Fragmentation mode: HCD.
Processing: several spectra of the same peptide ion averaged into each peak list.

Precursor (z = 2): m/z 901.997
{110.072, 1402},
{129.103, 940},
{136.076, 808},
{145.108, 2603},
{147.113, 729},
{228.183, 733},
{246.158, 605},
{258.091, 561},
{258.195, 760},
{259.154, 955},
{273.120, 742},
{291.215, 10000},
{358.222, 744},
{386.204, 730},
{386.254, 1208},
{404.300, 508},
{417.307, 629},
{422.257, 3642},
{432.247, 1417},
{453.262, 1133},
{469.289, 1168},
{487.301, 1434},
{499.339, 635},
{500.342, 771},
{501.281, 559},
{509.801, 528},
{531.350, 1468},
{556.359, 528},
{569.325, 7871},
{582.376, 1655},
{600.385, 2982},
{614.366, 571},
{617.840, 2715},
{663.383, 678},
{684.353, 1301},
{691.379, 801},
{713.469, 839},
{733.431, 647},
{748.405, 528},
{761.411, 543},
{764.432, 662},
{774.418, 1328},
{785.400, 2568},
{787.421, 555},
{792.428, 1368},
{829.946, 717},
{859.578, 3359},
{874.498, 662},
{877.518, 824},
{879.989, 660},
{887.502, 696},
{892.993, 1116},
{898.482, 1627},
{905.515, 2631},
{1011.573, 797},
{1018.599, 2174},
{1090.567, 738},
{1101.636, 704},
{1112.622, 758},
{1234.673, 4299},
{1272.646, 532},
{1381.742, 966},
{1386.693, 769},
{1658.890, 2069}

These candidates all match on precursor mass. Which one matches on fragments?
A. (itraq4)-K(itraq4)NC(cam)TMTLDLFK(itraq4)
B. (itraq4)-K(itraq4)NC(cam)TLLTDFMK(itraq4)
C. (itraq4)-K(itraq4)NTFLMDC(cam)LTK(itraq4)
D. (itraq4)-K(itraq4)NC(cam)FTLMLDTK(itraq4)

Candidate B: (itraq4)-K(itraq4)NC(cam)TLLTDFMK(itraq4). The matched b and y ions number 10 for A, 21 for B, 5 for C and 7 for D.

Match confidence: secure, 99%
Explained peaks:
291.22  y1
422.26  y2
569.33  y3
684.35  y4
785.40  y5
898.48  y6
1011.57  y7
1112.62  y8
1272.65  y9
1386.69  y10
417.31  b1
531.35  b2
691.38  b3
792.43  b4
905.52  b5
453.26  b5 2+
1018.60  b6
509.80  b6 2+
1234.67  b8
617.84  b8 2+
1381.74  b9
774.42  b4-H2O
887.50  b5-H2O
1101.64  b7-H2O
663.38  a3
764.43  a4
877.52  a5
892.99  precursor-H2O 2+
145.11  whole tag